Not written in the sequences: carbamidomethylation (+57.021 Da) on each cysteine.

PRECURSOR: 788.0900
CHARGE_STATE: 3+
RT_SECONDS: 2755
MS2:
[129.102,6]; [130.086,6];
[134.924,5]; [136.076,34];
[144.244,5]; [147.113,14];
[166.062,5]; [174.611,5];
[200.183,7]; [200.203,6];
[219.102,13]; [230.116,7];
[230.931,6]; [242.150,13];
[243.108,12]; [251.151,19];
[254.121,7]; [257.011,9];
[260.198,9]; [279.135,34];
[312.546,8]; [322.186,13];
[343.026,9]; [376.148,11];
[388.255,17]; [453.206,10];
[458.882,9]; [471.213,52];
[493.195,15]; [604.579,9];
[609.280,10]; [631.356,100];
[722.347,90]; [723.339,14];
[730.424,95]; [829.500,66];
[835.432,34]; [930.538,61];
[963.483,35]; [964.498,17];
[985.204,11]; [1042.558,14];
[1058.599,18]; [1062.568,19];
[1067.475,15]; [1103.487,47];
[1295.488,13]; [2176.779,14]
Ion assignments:
- 147.113: y1
- 260.198: y2
- 388.255: y3
- 631.356: y5
- 730.424: y6
- 829.500: y7
- 930.538: y8
- 1058.599: y9
- 251.151: b2
- 322.186: b3
- 722.347: b7
- 835.432: b8
- 963.483: b9
- 1062.568: b10
- 129.102: y1-18
- 130.086: y1-17
- 242.150: internal-IQ
- 243.108: internal-NQ
Interpretation: IHAGDEVIQVNQQTVVGWQLK
Confidence: almost certain, 99%
Runners-up: none close
Formula: C105H168N30O32
Calculated monoisotopic mass: 2361.2441 Da
Intensity explained: 60%

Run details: The sample under study is from Homo sapiens. The sample was digested using trypsin. Fragmentation type: HCD.